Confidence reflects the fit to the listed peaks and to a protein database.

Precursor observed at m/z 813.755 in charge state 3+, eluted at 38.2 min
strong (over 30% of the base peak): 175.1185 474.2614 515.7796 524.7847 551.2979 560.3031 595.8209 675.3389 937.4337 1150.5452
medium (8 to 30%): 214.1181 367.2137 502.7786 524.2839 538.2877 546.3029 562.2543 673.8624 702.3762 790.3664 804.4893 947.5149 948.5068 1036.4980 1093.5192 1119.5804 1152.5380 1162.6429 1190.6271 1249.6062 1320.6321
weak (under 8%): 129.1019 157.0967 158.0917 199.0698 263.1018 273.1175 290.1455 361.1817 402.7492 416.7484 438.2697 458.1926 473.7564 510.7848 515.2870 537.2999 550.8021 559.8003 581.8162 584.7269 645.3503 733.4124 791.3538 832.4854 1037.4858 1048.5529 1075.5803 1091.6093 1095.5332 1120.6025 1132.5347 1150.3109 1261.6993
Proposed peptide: unidentified
Neutral mass: 2438.243 Da

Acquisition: Protease: trypsin. Acquisition instrument: Q Exactive.